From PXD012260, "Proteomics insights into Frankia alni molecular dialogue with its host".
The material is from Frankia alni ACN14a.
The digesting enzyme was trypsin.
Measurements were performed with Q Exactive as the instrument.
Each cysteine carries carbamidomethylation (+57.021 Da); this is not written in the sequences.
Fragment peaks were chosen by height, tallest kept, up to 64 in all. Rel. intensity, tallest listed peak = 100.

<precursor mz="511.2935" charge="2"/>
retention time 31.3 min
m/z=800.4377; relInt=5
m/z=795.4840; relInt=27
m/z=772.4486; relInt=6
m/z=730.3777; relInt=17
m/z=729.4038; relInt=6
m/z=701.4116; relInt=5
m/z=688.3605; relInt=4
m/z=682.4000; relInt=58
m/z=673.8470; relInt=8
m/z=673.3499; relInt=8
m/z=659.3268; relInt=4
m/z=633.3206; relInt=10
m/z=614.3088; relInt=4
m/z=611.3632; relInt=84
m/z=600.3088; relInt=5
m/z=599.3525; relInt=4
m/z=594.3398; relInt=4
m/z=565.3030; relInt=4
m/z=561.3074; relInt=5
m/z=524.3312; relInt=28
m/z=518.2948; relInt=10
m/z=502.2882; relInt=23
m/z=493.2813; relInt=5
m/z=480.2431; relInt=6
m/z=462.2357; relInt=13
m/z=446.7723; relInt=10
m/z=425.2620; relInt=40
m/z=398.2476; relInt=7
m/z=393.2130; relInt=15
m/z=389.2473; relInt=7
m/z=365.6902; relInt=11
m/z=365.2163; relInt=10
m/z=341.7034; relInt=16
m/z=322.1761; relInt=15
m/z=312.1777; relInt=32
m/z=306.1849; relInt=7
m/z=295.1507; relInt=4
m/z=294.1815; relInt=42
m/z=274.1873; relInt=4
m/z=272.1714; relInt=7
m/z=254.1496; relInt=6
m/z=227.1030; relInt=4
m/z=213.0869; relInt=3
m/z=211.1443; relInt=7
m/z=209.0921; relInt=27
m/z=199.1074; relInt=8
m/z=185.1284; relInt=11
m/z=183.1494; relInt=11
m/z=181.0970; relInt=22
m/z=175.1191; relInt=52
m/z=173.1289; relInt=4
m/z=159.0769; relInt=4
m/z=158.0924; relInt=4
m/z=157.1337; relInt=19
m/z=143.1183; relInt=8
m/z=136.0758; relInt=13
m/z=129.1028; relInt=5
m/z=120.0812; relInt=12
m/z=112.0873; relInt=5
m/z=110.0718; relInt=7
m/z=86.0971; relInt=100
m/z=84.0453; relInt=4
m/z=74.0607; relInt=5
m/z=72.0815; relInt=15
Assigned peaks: 72.0815 = Imm-V; 84.0453 = Imm-E-H2O; 86.0971 = Imm-L/I; 110.0718 = Imm-H; 112.0873 = Imm-R-NH3; 157.1337 = int LA-CO; 158.0924 = y(1)-NH3; 159.0769 = int AS; 175.1191 = y(1); 183.1494 = int PL-CO; 185.1284 = int LA; 199.1074 = a(2); 209.0921 = b(2)-H2O; 211.1443 = int PL; 227.1030 = b(2); 295.1507 = y(2)-NH3; 306.1849 = y(5)^2; 312.1777 = y(2); 322.1761 = b(3)-H2O; 341.7034 = y(6)^2; 393.2130 = b(4)-H2O; 398.2476 = y(7)^2; 425.2620 = y(3); 446.7723 = y(8)^2; 480.2431 = b(5)-H2O; 502.2882 = prec-H2O^2; 524.3312 = y(4); 594.3398 = y(5)-NH3; 611.3632 = y(5); 682.4000 = y(6); 795.4840 = y(7)
Candidates:
1. EPLASVLHR (confident, 99%)
Mods: none
Chemical formula: C45H76N14O13
Monoisotopic mass: 1020.5716 Da
Precursor error: +0.8 ppm
Bonds covered: 8 of 8
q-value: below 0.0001
Observed mass: 1020.572 Da